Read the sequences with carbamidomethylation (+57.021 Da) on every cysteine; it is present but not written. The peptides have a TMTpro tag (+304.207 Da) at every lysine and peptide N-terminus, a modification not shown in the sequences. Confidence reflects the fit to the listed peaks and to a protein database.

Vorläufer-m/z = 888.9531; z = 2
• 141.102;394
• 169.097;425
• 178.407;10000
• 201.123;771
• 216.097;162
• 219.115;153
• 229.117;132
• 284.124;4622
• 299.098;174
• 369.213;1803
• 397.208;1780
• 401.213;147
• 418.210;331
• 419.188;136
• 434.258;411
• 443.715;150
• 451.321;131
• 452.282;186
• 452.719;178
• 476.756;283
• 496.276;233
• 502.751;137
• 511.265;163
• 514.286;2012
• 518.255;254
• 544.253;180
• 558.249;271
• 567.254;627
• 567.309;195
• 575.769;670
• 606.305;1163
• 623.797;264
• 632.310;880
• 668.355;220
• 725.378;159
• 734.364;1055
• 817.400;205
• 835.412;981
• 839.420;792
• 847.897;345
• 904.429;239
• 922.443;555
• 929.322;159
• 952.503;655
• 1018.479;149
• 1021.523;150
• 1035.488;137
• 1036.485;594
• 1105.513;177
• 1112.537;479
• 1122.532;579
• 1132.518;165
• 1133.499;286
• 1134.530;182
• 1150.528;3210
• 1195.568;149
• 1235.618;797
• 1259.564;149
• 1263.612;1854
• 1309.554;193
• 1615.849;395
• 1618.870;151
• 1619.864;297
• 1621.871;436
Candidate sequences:
  EGDQTSNNIPADIV | secure, 99%
Formula: C68[13C]7H122N18[15N]2O29
Precursor error: +3.1 ppm
Matched intensity: 46%
Backbone bonds with an ion: 8 of 13
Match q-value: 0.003
Protein: DnaJ homolog subfamily B member 1 (DNAJB1, P25685)
Residues: 223-236
Neutral mass: 1775.892 Da
Termini: one end was not made by the enzyme
Residues the ladder does not order: G2-D3, P10-V14
Peak annotations:
284.12 → int(PAD)
397.21 → int(IPAD)
434.26 → b1
496.28 → y5-18
514.29 → y5
606.31 → b3
734.36 → b4
817.40 → b5-18
835.41 → b5
904.43 → b6-18
922.44 → b6
1018.48 → b7-18
1036.49 → b7
1122.53 → a8
1132.52 → b8-18
1133.50 → b8-17
1150.53 → b8
1235.62 → a9
1263.61 → b9

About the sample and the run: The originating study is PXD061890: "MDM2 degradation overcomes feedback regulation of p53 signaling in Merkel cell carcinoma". The analysed material came from Homo sapiens. Proteins were cut into peptides with trypsin. Acquired on Orbitrap Fusion Lumos with HCD.